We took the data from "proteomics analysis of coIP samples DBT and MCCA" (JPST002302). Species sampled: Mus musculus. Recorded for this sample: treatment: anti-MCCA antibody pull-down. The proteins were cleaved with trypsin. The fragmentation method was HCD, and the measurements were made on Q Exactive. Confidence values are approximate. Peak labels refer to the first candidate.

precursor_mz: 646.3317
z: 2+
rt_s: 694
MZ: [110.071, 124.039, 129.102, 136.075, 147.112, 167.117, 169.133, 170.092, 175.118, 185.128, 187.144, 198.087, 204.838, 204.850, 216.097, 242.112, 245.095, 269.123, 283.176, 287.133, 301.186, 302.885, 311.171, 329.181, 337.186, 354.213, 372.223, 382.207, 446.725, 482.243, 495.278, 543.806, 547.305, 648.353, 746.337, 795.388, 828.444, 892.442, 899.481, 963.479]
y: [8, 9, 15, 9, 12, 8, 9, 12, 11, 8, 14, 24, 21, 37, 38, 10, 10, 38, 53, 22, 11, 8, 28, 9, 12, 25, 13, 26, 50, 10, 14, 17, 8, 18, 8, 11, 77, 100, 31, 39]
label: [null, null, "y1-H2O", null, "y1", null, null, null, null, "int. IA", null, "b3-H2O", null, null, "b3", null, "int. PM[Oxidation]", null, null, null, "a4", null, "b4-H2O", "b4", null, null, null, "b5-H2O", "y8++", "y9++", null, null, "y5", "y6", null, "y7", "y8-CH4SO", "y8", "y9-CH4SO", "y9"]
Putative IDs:
1. GGTIAPM[Oxidation]TGTIEK [99%]
Molecular formula: C54H94N14O20S | Precursor mass error: -0.1 ppm | Share of listed intensity explained: 59% | Organism: Mus musculus | Measured neutral mass: 1290.649 Da | Termini: one end was not made by the enzyme